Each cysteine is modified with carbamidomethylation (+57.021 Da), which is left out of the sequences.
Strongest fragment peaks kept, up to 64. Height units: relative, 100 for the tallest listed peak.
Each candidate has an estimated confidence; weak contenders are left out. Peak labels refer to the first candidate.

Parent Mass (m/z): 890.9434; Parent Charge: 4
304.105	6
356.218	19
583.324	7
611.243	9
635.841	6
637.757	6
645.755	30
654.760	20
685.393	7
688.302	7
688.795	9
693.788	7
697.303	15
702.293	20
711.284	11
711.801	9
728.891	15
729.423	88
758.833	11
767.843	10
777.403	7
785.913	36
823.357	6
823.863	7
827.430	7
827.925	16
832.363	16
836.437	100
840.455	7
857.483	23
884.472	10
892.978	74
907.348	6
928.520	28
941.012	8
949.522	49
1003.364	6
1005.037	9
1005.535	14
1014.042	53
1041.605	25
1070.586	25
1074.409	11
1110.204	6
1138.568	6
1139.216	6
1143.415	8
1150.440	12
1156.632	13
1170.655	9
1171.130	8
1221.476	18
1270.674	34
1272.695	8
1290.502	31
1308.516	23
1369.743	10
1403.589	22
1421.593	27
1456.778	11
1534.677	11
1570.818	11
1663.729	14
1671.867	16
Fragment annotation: no assignments
Call: no reliable match
Measured neutral mass: 3559.744 Da

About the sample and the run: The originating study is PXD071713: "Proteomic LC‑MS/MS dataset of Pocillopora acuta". This sample is of Pocillopora acuta origin. Conditions of this sample: material: whole larvae (pool of 10); time: planula larva. Protease: trypsin. Acquisition details: instrument Q Exactive HF, fragmentation HCD.